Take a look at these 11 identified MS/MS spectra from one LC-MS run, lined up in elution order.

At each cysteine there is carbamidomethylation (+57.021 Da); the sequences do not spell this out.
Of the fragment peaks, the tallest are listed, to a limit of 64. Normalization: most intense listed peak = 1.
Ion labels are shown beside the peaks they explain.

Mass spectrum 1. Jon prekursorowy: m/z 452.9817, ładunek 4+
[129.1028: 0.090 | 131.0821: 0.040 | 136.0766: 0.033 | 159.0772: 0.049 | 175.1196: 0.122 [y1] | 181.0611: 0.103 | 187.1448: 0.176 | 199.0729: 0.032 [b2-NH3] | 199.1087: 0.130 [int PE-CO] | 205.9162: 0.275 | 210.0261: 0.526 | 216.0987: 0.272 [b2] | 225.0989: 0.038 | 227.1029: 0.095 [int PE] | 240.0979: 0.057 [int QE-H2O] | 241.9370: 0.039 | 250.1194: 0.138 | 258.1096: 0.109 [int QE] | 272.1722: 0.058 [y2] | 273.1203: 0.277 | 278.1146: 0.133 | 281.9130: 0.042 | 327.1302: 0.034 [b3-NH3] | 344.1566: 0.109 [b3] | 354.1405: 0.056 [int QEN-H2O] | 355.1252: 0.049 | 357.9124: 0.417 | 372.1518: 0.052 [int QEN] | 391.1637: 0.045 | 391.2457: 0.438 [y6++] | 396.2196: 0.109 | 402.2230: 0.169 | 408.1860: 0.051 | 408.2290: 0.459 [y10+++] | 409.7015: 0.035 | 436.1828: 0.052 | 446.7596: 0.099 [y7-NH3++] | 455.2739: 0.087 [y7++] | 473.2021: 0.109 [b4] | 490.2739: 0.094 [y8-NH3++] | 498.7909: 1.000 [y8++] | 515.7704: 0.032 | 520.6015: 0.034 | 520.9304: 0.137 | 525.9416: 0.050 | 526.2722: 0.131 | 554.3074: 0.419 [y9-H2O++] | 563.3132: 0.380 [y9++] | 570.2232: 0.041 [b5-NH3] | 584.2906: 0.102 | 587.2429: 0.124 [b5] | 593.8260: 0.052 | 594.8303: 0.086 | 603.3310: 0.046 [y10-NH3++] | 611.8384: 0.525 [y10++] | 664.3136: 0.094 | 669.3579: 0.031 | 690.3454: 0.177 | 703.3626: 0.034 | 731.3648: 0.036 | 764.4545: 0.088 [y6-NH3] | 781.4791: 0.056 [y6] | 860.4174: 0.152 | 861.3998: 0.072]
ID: SQQENPESQPQKRPR (prob. 0.99)
Measured neutral mass: 1807.898 Da

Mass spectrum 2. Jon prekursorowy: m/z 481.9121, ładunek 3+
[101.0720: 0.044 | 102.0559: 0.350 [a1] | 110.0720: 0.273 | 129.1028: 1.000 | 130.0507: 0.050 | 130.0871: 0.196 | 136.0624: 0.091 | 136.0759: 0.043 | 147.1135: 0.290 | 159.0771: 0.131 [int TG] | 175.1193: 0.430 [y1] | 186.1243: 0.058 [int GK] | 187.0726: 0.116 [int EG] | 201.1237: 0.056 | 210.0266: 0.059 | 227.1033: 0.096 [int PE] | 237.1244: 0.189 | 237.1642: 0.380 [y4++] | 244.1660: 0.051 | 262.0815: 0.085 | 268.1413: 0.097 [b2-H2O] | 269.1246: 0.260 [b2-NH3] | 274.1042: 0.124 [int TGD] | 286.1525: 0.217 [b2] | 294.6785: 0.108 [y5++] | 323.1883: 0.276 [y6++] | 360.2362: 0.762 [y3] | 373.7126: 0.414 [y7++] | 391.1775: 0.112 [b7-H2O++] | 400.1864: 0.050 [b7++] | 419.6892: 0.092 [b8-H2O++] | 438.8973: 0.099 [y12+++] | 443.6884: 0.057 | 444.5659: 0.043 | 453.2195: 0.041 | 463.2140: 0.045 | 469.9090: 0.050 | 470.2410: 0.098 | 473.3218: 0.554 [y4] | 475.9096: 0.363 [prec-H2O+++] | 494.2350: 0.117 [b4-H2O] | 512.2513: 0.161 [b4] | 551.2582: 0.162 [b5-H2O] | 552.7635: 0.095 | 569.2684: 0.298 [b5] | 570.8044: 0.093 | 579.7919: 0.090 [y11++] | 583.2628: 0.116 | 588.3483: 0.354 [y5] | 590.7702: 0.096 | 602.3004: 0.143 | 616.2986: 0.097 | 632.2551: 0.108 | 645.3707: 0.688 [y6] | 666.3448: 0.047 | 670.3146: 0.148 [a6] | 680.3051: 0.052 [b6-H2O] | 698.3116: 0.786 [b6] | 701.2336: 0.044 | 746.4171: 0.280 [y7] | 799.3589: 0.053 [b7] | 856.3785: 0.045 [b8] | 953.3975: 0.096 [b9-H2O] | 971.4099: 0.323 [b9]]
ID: ERPEGETGDLGKR (prob. 0.99)
Measured neutral mass: 1442.714 Da

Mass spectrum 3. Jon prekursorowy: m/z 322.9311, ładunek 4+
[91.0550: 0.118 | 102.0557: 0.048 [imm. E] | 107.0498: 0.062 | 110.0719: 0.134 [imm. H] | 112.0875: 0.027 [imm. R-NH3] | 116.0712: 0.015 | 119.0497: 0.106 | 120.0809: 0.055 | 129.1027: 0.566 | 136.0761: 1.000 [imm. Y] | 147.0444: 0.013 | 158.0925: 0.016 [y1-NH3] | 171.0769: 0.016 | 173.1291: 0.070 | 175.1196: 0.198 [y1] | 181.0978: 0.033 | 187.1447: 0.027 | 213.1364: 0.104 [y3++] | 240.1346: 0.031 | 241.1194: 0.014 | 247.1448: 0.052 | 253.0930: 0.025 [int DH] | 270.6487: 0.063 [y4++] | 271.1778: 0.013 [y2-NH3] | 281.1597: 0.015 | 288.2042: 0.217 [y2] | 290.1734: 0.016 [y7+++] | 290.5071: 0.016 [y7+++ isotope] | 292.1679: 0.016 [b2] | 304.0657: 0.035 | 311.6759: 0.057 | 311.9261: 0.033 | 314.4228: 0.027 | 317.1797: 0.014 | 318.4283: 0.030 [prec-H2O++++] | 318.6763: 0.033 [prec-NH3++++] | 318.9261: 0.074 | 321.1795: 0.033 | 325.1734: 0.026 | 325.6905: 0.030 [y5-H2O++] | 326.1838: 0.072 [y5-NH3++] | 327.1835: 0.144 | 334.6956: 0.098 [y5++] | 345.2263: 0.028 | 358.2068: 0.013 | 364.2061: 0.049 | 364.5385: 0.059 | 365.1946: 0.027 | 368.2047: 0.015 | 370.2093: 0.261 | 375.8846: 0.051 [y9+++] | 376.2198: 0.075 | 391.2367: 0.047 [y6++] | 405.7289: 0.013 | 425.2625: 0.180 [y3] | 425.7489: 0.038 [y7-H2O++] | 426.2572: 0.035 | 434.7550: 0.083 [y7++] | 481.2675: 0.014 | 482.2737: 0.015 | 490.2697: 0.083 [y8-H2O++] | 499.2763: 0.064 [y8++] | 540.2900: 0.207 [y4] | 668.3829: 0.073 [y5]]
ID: YKESLKDHLR (prob. 0.99)
Measured neutral mass: 1287.695 Da

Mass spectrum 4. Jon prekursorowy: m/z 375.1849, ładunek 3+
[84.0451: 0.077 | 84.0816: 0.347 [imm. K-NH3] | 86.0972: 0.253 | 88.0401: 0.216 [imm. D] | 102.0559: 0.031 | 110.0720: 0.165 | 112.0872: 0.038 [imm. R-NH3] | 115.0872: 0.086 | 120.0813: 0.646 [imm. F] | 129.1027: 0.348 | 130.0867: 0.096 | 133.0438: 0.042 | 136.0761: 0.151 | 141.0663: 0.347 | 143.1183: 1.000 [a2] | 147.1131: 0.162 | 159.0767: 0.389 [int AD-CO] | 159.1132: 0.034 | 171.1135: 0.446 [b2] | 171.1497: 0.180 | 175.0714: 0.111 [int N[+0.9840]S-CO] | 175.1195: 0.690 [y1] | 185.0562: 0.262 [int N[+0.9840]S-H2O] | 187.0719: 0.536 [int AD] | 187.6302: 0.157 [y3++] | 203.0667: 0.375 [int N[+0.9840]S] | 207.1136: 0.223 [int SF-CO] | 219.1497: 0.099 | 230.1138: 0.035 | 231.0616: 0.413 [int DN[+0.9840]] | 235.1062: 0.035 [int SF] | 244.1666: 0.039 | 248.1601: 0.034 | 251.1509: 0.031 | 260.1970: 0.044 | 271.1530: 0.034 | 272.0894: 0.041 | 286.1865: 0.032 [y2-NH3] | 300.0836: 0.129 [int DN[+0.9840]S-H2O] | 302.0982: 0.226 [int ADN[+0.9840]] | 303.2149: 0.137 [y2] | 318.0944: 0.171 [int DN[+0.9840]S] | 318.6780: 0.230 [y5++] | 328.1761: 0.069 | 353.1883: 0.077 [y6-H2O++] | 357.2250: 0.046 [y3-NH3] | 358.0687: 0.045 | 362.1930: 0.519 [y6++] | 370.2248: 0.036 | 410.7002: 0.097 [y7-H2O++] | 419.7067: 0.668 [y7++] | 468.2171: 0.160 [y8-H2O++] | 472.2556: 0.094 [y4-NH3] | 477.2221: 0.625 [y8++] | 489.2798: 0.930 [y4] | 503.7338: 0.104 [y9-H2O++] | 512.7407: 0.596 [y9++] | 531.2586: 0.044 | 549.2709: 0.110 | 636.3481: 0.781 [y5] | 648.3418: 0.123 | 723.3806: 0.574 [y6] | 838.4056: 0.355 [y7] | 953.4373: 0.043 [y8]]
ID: VADN[+0.9840]SFDAKR (prob. 0.99)
Measured neutral mass: 1122.533 Da

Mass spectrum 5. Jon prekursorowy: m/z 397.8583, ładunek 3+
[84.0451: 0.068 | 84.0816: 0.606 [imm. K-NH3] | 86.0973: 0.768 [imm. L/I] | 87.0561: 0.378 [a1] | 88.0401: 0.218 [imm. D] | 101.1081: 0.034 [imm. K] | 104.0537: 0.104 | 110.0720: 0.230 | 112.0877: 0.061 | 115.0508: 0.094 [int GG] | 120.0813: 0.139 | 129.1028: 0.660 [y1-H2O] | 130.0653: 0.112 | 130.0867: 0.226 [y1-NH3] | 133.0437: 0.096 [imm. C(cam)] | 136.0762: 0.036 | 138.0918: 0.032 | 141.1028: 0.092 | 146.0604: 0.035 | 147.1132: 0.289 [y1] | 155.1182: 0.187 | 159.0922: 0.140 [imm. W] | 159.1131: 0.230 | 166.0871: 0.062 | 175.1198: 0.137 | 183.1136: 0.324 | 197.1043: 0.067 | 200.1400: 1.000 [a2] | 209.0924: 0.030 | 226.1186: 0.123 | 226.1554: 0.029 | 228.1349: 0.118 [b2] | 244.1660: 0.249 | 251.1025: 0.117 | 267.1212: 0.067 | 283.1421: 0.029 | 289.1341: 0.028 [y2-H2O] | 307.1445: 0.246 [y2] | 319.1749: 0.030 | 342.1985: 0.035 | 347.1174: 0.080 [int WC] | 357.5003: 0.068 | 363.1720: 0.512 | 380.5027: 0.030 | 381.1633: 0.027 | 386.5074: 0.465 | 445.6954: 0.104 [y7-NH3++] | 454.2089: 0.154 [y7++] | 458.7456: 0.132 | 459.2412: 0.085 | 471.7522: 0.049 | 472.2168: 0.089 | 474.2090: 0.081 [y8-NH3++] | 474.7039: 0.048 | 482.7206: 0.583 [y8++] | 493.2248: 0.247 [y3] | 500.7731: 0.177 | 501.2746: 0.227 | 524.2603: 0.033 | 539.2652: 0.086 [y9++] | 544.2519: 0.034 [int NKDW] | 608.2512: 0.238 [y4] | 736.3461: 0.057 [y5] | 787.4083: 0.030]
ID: NLGGNKDWCK (prob. 0.99)
Measured neutral mass: 1190.553 Da

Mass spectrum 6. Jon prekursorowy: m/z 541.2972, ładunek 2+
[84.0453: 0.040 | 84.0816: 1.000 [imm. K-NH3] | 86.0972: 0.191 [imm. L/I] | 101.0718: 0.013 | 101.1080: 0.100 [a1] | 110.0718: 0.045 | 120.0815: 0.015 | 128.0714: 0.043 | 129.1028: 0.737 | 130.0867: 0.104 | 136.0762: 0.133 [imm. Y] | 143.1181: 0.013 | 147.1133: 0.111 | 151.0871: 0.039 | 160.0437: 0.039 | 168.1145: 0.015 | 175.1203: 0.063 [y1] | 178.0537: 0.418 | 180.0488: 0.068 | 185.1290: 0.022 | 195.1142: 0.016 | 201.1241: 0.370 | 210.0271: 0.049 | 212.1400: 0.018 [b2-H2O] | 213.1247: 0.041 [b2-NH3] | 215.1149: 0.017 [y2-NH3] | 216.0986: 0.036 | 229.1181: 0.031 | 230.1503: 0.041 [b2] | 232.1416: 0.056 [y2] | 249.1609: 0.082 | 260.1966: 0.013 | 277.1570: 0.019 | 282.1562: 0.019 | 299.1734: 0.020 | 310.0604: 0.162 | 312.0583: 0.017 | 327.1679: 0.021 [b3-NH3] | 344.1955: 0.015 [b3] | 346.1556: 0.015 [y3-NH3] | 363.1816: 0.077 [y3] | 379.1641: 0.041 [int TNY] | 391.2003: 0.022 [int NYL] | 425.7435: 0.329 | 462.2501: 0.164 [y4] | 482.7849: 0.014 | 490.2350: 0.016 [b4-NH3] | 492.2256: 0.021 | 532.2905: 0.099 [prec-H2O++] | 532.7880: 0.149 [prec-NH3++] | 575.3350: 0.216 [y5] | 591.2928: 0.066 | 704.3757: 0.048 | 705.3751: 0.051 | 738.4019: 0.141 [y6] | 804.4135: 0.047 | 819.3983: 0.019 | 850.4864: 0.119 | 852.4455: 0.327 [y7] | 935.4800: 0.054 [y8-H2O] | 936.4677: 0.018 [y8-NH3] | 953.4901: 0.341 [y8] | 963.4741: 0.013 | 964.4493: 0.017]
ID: KTNYLVMGR (prob. 0.99)
Measured neutral mass: 1080.580 Da

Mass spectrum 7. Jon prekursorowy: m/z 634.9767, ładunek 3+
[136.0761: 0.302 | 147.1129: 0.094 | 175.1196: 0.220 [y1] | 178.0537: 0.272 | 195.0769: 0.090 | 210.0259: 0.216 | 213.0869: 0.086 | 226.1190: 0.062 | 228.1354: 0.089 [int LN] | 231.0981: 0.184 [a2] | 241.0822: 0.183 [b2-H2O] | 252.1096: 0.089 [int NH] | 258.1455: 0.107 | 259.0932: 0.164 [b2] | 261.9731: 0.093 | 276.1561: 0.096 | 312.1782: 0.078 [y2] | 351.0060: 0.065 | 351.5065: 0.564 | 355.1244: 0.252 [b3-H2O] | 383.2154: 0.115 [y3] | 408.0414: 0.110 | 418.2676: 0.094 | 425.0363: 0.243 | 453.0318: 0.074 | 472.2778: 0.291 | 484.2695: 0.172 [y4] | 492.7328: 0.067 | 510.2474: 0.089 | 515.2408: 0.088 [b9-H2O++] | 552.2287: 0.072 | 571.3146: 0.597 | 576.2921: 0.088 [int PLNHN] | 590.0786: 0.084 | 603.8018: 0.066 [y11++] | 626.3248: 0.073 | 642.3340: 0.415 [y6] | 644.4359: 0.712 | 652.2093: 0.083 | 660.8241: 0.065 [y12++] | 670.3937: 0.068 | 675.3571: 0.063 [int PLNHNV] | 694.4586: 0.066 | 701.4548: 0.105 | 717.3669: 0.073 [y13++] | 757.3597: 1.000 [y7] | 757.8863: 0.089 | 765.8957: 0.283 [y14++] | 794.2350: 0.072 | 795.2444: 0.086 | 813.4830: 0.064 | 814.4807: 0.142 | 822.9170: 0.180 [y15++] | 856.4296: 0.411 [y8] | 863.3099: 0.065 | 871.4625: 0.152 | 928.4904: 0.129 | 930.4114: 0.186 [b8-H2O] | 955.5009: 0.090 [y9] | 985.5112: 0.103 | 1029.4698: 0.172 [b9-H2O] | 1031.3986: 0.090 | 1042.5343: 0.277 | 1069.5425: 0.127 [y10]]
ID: EENPLNHNVVDASTAHR (prob. 0.99)
Measured neutral mass: 1901.908 Da

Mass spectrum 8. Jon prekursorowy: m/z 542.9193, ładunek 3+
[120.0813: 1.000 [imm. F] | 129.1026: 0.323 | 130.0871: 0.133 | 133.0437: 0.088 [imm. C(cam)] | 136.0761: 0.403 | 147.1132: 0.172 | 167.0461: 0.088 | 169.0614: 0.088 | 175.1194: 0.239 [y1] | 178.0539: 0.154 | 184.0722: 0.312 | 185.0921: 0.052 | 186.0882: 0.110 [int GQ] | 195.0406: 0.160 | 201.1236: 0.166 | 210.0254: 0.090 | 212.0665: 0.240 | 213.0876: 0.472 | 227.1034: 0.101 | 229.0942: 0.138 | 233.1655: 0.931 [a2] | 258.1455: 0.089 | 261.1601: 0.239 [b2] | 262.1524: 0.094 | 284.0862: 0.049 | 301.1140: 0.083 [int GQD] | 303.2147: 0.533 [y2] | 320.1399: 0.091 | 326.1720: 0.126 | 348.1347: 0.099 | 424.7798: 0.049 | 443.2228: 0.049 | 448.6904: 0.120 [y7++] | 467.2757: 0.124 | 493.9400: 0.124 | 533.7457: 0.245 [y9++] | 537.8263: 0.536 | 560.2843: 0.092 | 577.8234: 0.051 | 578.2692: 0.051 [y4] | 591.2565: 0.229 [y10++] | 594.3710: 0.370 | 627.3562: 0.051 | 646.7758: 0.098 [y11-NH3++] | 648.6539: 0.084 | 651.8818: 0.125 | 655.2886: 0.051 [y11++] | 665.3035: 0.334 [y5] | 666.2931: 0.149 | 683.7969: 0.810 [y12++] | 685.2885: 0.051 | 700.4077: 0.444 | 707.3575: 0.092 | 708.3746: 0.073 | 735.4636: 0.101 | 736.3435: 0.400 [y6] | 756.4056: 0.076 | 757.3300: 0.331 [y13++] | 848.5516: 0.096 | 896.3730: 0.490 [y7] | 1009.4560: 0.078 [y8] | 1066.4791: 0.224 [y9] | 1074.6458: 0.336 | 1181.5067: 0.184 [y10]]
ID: LFGQDGLCASCDKR (prob. 0.99)
Measured neutral mass: 1625.736 Da

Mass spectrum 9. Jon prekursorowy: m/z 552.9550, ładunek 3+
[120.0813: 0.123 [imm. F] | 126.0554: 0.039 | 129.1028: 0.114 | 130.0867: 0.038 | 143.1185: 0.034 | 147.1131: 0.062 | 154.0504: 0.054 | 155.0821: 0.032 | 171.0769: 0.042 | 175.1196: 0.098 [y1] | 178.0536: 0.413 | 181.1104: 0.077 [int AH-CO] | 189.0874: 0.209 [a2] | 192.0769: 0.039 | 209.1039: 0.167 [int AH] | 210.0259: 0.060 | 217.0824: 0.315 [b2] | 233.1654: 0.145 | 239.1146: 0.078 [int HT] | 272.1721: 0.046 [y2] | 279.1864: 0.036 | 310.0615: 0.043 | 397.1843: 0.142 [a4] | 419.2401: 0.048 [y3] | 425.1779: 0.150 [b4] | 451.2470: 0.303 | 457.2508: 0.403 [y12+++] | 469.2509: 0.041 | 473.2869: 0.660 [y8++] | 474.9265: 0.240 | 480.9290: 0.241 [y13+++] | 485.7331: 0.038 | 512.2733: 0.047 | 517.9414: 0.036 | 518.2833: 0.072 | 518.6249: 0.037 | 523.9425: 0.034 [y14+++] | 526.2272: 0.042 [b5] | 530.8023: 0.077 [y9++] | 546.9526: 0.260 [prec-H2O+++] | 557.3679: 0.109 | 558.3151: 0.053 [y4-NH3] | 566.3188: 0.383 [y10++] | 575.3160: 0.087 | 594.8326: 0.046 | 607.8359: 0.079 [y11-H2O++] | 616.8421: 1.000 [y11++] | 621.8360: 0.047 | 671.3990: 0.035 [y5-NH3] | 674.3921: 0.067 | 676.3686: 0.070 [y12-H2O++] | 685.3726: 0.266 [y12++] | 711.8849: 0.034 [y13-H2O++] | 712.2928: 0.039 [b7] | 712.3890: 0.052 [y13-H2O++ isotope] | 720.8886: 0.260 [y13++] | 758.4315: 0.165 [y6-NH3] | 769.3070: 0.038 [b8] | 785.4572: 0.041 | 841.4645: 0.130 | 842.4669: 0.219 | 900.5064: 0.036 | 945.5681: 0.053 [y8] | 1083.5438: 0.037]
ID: SEAHTADGISIRFPR (prob. 0.99)
Measured neutral mass: 1655.843 Da

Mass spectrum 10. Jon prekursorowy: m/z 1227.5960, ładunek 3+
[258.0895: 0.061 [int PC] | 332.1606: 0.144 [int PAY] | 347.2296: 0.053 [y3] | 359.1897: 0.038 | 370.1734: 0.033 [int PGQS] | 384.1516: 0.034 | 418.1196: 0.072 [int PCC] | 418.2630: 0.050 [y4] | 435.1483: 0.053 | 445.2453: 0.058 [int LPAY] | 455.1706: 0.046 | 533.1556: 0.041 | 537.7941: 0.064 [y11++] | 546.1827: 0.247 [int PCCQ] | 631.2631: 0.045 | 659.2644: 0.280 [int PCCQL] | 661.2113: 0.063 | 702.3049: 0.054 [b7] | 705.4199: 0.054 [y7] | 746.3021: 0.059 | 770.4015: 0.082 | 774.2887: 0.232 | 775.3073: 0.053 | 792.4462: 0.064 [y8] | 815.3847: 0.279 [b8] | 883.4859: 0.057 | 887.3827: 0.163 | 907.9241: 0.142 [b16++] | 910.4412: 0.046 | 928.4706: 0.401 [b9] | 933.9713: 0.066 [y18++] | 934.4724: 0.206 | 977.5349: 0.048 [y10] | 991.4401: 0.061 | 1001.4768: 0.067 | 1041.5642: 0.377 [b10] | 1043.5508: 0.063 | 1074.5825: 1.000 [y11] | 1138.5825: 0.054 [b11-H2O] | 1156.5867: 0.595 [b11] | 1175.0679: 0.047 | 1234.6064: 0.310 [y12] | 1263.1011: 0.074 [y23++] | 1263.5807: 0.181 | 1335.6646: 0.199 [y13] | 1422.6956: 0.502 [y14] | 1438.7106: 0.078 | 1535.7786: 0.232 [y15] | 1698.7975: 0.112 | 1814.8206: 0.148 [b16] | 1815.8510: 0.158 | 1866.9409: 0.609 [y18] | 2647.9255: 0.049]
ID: SAADNKDLILDPCCQLPAYLSTCPGQSSSLAVTK (prob. 0.90)
Measured neutral mass: 3679.766 Da

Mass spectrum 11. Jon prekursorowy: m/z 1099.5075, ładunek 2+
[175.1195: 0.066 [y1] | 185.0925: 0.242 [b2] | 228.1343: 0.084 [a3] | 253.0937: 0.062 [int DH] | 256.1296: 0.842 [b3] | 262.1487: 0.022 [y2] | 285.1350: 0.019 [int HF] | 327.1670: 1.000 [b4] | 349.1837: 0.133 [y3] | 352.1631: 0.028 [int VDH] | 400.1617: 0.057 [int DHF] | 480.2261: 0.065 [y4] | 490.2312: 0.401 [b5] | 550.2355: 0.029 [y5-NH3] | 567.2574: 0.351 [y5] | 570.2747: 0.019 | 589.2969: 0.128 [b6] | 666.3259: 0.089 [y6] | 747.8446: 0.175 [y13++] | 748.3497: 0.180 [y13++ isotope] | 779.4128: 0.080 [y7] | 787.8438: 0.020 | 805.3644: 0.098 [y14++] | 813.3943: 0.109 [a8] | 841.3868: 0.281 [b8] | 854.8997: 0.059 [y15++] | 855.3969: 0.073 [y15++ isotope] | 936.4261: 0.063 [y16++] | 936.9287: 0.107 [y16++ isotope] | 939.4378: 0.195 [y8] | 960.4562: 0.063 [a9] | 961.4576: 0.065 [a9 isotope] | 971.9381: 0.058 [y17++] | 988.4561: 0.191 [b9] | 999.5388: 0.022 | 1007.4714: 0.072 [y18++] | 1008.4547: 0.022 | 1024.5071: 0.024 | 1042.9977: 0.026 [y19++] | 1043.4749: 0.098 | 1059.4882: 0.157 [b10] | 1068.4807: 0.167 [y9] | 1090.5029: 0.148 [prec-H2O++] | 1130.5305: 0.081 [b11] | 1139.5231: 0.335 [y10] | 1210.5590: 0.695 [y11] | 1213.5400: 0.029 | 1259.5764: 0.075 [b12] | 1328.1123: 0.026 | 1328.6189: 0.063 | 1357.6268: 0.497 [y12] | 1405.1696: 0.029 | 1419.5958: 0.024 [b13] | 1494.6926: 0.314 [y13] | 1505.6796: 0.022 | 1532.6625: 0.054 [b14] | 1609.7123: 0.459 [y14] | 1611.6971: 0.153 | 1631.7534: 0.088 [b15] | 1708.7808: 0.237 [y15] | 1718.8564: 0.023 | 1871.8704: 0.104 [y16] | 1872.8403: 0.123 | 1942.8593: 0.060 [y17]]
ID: [+42.0106]-AAAAYVDHFAAECLVSMSSR (prob. 0.99)
Measured neutral mass: 2197.000 Da

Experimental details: The sample was prepared from Homo sapiens. The sample: treatment: SP1 motif DNA; method: label-free; reduction/alkylation: DTT and iodoacetamide. Proteins were subjected to digestion with trypsin. Frag. method: HCD.